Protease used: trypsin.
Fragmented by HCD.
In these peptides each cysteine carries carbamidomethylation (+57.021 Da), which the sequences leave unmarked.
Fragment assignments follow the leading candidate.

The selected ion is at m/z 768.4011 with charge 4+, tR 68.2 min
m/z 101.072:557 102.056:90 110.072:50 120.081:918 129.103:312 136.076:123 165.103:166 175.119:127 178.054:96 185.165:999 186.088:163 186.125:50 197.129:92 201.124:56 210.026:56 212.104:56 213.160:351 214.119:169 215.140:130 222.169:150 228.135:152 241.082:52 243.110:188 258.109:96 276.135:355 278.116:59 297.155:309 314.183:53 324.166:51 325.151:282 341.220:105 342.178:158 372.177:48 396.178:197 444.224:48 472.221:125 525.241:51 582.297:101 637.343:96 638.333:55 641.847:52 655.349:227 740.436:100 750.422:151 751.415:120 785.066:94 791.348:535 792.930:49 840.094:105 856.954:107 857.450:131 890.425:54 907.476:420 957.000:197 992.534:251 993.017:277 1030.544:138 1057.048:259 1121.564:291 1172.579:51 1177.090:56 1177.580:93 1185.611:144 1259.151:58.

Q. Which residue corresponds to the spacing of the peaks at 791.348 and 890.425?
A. For a gap of 99.077, the match is valine (V), with residue mass 99.068.

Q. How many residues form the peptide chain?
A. It has 29 residues.

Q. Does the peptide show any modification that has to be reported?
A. Negative.

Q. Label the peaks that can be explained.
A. 175.119 = y(1); 791.348 = y(7); 396.178 = y(7)++; 890.425 = y(8); 1172.579 = y(11); 856.954 = y(16)++; 907.476 = y(17)++; 957.000 = y(18)++; 638.333 = y(18)+++; 992.534 = y(19)++; 1057.048 = y(20)++; 1121.564 = y(21)++; 1185.611 = y(22)++; 1259.151 = y(23)++; 213.160 = b(2); 341.220 = b(3); 1177.090 = y(22)-NH3++; 185.165 = a(2); 186.088 = int(QG); 186.125 = int(GK); 197.129 = int(VP); 201.124 = int(VT); 212.104 = int(PN); 214.119 = int(GGV); 228.135 = int(VQ); 243.110 = int(QGG); 258.109 = int(QE); 276.135 = int(FQ); 342.178 = int(VQGG); 101.072 = imm(Q); 102.056 = imm(E); 120.081 = imm(F); 857.450 = y(16)++ iso1

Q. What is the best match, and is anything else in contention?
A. LVQGGVFQEEAVTEALRAPGKVPNCSGTR [99%]

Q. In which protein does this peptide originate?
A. 5-oxoprolinase (OPLAH, O14841), residues 886 to 914.